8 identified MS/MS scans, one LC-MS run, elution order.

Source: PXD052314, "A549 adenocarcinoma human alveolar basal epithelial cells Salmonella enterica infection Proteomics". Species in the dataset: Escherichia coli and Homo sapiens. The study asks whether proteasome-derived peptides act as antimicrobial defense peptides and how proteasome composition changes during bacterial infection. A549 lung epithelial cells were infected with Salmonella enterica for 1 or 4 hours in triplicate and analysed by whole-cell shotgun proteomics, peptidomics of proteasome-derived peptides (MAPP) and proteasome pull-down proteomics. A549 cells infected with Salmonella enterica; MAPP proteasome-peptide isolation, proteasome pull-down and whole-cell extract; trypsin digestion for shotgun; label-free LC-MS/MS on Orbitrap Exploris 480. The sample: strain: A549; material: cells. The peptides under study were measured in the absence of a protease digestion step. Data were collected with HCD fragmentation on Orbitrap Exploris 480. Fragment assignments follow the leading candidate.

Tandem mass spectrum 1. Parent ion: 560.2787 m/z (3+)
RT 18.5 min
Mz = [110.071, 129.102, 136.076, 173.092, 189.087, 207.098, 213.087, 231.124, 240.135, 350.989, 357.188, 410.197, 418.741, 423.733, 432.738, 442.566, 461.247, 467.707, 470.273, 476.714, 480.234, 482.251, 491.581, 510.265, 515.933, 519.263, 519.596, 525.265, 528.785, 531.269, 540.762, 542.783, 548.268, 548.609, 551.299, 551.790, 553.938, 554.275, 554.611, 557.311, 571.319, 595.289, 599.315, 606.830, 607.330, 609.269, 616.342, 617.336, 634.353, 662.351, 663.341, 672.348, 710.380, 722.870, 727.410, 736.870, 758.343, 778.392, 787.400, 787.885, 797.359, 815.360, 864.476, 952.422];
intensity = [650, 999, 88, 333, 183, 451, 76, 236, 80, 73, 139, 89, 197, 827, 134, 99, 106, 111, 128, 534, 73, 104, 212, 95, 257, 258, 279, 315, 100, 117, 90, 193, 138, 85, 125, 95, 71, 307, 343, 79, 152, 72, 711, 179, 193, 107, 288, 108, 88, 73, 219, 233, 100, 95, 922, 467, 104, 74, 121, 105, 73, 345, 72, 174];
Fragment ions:
727.410 b6
423.733 b7-H2O^2+
599.315 b5
110.071 imm(H)
476.714 y8^2+
736.870 b12^2+
207.098 y2
815.360 y7
554.611 p-H2O^3+ M+1
554.275 p-H2O^3+
672.348 b11^2+
663.341 b11-H2O^2+
607.330 b10^2+ M+1
542.783 b9^2+
189.087 y2-H2O
606.830 b10^2+
952.422 y8
571.319 a5
357.188 b3
432.738 b7^2+
470.273 b4
787.400 b13^2+
467.707 y8-H2O^2+
461.247 b8^2+
758.343 y6
710.380 b6-NH3
540.762 y9^2+
136.076 imm(Y)
778.392 b13-H2O^2+
797.359 y7-H2O
864.476 b7
Rank 1: RAELEKHGYKMETS
Match confidence: confident

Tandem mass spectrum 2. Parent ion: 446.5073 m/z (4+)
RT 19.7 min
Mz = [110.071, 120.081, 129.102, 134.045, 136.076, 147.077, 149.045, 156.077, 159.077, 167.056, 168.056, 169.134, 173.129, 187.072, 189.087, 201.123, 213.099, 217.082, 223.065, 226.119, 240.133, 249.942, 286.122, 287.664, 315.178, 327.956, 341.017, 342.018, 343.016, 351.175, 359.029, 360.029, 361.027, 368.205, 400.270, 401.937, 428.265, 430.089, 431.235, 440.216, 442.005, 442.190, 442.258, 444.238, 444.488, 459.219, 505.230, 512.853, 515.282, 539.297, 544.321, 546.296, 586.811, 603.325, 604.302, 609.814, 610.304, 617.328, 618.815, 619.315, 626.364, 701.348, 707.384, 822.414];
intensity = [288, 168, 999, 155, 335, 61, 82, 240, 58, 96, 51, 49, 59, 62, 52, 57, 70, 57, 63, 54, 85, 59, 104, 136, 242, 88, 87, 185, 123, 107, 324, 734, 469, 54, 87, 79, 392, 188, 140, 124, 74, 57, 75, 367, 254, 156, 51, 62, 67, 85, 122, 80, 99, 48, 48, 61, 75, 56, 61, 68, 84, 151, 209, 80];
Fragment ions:
428.265 b4
315.178 b3
134.045 y1
701.348 y6
351.175 y6^2+
400.270 a4
626.364 b6
442.258 p-NH3^4+
442.005 p-H2O^4+
515.282 y9^2+
505.230 y4
604.302 y5
Rank 1: RSALPTKTVKPVENKD
Match confidence: confident

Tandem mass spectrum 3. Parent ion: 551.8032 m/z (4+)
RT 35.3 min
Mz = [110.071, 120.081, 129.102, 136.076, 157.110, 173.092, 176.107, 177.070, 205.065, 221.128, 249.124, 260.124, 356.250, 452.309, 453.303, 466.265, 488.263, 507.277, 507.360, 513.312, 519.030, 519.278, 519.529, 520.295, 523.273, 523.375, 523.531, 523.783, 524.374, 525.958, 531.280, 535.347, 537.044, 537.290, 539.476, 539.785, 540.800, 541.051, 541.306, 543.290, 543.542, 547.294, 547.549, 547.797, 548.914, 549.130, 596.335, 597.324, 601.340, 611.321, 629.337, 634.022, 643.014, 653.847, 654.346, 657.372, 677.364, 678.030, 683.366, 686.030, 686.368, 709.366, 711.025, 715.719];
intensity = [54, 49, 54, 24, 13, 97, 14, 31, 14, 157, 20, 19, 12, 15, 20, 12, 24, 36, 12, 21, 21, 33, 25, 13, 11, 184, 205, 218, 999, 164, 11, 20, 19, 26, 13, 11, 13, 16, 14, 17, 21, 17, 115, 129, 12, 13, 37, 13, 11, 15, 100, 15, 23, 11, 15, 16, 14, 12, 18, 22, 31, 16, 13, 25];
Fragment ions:
525.958 y12^3+
547.797 p-NH3^4+ M+1
547.549 p-NH3^4+
629.337 b5
507.277 b8^2+
488.263 y11^3+
136.076 imm(Y)
683.366 y16^3+
547.294 p-H2O^4+
611.321 b5-H2O
654.346 y10^2+ M+1
466.265 b11^3+
601.340 a5
539.785 y8^2+
653.847 y10^2+
Rank 1: RTNKEIRDINRVYREEL
Match confidence: fairly confident

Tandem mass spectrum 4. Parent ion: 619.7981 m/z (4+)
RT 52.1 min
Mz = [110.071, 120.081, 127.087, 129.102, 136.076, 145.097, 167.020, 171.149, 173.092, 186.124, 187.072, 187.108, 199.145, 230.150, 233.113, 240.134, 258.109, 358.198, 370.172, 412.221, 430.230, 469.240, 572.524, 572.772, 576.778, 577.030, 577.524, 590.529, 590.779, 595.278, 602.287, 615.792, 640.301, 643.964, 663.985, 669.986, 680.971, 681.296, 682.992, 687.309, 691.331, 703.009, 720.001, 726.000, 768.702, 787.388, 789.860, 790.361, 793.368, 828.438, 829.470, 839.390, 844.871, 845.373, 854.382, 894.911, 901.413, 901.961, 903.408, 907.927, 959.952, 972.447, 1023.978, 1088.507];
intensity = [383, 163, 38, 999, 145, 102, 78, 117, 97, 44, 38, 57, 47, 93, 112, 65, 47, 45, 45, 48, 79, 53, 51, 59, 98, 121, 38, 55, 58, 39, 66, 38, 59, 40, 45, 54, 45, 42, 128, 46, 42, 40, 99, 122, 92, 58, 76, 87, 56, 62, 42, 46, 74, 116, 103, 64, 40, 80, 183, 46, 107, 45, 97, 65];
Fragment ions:
110.071 imm(H)
120.081 imm(F)
682.992 y18^3+
726.000 y19^3+
577.030 y20^4+ M+1
233.113 y2
959.952 y16^2+
145.097 a2
576.778 y20^4+
173.092 b2
1023.978 y18^2+
768.702 y20^3+
430.230 b4
1088.507 y19^2+
640.301 y16^3+
787.388 y13^2+
669.986 b18^3+
469.240 y4
412.221 b4-H2O
258.109 internal-EGA
370.172 y3
663.985 y17^3+
703.009 b19^3+
Rank 1: ATKEGALCEENMRGVRFDVHDV
Match confidence: fairly confident

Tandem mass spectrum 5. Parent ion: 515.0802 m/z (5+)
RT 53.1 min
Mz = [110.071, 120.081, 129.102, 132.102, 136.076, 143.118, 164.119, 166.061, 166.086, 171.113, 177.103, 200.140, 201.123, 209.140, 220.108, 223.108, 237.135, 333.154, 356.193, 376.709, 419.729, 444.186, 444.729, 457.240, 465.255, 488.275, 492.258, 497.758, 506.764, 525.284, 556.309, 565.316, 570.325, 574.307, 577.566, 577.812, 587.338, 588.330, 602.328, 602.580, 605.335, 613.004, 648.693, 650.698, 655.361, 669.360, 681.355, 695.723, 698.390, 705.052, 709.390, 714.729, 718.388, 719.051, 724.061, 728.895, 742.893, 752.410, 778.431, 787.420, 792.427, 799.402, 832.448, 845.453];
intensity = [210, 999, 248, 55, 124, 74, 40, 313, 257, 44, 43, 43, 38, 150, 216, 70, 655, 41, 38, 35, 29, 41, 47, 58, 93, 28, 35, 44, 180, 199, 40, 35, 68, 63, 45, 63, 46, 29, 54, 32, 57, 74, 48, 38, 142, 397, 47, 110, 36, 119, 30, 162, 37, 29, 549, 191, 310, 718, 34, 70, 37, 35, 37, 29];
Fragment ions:
120.081 imm(F)
752.410 y6
237.135 b2
166.086 y1
110.071 imm(H)
525.284 b13^3+
209.140 a2
655.361 y5
136.076 imm(Y)
223.108 y2
787.420 b13^2+
574.307 b14^3+
376.709 y6^2+
Rank 1: VHPEYRPKRPANQFVPRLYGF
Match confidence: fairly confident
Likely interfering peptide: QGFQLTHSL, 2+, precursor 515.77. Ions: y1 132.102, b3 333.154, y3 356.193, y4 457.240, y5 570.325, y7 845.453

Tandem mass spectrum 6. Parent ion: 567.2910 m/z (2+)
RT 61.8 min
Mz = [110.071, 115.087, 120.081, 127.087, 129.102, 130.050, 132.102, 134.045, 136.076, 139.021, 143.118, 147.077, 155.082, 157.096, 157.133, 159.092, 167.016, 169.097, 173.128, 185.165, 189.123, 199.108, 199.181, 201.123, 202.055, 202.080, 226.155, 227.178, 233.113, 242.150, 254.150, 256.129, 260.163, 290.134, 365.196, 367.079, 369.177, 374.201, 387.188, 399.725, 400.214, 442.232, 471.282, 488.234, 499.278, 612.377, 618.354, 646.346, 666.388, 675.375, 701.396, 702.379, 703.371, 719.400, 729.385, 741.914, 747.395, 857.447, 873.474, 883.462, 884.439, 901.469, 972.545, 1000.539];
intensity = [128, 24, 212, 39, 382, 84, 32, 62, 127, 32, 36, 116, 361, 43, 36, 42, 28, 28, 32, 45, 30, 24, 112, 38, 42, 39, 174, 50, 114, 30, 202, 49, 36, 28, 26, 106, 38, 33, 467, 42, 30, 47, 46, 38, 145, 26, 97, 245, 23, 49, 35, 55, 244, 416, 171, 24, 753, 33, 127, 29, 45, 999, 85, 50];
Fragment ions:
901.469 b8
747.395 b6
387.188 y4
719.400 a6
129.102 internal-GV-CO
155.082 internal-PG
646.346 b5
120.081 imm(F)
254.150 internal-PGV
729.385 b6-H2O
499.278 b4
873.474 a8
233.113 y2
618.354 a5
972.545 a9
134.045 y1
1000.539 b9
256.129 internal-TPG
442.232 b8-H2O^2+
471.282 a4
884.439 b8-NH3
157.096 internal-GV
159.092 imm(W)
127.087 internal-PG-CO
369.177 y4-H2O
488.234 y5
374.201 b6^2+
400.214 b3
883.462 b8-H2O
290.134 y3
365.196 b6-H2O^2+
199.108 internal-TP
Rank 1: RGWVFTPGVD
Match confidence: confident

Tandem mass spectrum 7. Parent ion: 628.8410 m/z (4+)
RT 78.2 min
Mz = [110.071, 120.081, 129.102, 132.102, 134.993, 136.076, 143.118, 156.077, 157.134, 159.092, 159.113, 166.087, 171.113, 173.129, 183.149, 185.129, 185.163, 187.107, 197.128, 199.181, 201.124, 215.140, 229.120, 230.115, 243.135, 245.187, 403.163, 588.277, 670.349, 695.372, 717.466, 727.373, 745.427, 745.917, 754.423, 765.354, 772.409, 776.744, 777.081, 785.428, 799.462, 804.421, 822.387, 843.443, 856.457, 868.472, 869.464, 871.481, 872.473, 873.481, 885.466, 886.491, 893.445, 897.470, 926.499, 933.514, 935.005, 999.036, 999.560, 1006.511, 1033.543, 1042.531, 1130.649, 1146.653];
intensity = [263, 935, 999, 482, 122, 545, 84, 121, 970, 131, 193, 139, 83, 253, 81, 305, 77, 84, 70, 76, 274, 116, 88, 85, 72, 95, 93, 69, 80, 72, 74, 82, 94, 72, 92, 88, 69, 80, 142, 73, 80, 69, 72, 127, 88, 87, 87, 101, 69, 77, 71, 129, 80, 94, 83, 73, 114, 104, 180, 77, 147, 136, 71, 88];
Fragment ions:
157.134 a2
120.081 imm(F)
136.076 imm(Y)
132.102 y1
185.129 b2
201.124 internal-SL
173.129 internal-SL-CO
159.113 internal-VS-CO
777.081 y21^3+ M+1
843.443 b8
935.005 y17^2+
999.036 y18^2+
245.187 y2
403.163 b4
229.120 internal-DI
230.115 internal-TQ
187.107 internal-VS
926.499 y17-NH3^2+
776.744 y21^3+
1006.511 b9
1130.649 y11
772.409 b7
Rank 1: ALCDIKQAYTQFGGKRPFGVSLL
Match confidence: fairly confident

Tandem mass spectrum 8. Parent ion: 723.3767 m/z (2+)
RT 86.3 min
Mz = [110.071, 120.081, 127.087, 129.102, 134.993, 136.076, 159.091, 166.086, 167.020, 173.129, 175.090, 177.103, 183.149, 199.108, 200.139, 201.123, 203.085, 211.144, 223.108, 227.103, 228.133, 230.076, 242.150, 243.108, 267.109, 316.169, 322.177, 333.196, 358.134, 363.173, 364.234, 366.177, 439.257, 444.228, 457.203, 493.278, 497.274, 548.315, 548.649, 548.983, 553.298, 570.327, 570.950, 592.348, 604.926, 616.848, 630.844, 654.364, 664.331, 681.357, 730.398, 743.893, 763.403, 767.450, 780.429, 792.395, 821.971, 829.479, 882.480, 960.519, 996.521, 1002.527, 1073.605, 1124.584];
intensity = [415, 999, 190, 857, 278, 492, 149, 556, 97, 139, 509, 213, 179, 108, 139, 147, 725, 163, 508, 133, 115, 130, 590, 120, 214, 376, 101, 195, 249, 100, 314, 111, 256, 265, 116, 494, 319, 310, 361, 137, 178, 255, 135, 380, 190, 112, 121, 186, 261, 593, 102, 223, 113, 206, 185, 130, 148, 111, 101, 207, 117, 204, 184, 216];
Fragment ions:
120.081 imm(F)
203.085 b2
681.357 internal-PLLDNQ
166.086 y1
175.090 a2
223.108 y2
316.169 b3
444.228 b4
439.257 internal-PLLD
358.134 internal-DNQ
1124.584 b10
767.450 b7
1002.527 y9
654.364 b6
553.298 internal-PLLDN
792.395 y7
996.521 b9
457.203 internal-DNQV
322.177 y3
882.480 b8
Rank 1: AMLQPLLDNQVGF
Match confidence: confident